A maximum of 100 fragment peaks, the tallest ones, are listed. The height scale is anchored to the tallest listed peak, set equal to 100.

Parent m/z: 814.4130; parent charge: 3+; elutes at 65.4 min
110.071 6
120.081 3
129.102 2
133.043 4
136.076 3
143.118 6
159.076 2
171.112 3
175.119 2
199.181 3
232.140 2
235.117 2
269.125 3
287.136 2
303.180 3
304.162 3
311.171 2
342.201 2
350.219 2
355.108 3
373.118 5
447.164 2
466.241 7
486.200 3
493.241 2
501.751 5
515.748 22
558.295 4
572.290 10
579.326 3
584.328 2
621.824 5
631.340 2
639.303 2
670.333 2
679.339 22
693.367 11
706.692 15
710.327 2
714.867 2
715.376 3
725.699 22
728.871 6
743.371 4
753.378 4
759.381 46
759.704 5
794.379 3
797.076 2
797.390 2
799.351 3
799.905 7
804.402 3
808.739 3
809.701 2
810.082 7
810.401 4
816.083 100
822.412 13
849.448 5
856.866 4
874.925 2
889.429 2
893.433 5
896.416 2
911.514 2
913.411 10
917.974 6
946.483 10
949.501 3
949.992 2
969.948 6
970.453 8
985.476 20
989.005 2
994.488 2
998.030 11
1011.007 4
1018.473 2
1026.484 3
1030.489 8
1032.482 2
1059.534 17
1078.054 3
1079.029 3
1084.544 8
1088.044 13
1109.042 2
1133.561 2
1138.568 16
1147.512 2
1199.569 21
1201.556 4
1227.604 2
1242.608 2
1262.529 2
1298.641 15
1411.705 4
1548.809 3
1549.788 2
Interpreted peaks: imm(H) = 110.071, imm(C(cam)) = 133.043, imm(Y) = 136.076, b2 = 159.076, y1 = 175.119, y2 = 232.140, b3-18 = 269.125, b3 = 287.136, y3 = 303.180, int. HIV = 350.219, b4 = 447.164, y4 = 466.241, y8(2+) = 493.241, b9(2+) = 515.748, b10(2+) = 572.290, y5 = 579.326, int. PHIVH = 584.328, b11(2+) = 621.824, b12-18(2+) = 670.333, b12(2+) = 679.339, y6 = 693.367, b13(2+) = 728.871, y7-18 = 804.402, b14(2+) = 810.401, y7 = 822.412, b15(2+) = 874.925, b8 = 893.433, y16(2+) = 949.501, y8 = 985.476, y17(2+) = 998.030, b9 = 1030.489, y9 = 1084.544, y19-17(2+) = 1133.561, y10 = 1199.569, y11 = 1298.641
Likeliest peptide: ASQC[Carbamidomethyl]PHIVHIVDVYENLYAGR
Est. probability: 0.90
Precursor mass error: +8.8 ppm; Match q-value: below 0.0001; Protein: MAP kinase-activated protein kinase 2 (Mapkapk2, P49138); Protein's organism: Mus musculus; Neutral mass: 2440.217 Da; Order not fixed by the main ion series: A1-S2, H6-V8

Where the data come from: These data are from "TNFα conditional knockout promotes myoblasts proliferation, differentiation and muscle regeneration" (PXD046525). Sample organism: Mus musculus. The protease here was trypsin. Acquired on Orbitrap Exploris 480 with HCD.